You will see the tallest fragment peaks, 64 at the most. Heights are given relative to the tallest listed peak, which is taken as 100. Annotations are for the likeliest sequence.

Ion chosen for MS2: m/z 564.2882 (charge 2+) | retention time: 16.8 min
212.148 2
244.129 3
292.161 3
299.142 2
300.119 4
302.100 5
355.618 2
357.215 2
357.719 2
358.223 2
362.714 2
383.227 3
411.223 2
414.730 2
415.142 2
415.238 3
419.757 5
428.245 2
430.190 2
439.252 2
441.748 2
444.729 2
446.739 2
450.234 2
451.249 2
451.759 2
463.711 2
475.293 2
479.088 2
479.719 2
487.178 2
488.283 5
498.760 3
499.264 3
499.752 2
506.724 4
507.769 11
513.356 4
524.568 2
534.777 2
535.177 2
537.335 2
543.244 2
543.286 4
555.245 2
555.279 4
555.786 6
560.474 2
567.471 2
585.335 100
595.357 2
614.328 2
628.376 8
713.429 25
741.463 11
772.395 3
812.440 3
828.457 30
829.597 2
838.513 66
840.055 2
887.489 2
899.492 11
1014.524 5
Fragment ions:
585.335	y5
828.457	y7
713.429	y6
507.769	y9++
899.492	y8
1014.524	y9
488.283	y4
302.100	int DAD
300.119	b3
555.279	p-H2O++
499.264	y9-H2O++ 13C
244.129	int DK
498.760	y9-H2O++
430.190	int DADK
415.142	b4
414.730	y7++
411.223	int PEAL
543.244	b5
357.215	y6++
Best match: [+42.0106]-ADADKPEALR
Match confidence: 99%
Calculated mass: 1126.5619 Da
Precursor mass error: -0.0 ppm
Bond coverage: 6 of 9
Protein's organism: Sus scrofa
Precursor neutral mass: 1126.562 Da
Order taken from the database: E7-R10

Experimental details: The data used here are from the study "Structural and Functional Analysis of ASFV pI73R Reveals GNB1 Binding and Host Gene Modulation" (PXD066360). The sample was sourced from Sus scrofa domesticus. Sample conditions: strain: WSL (wild boar lung cell line); material: cells; genotype: overexpression of ASFV pI73R-GFP. The peptides come from proteins digested with trypsin. The mass spectrometer was timsTOF Pro.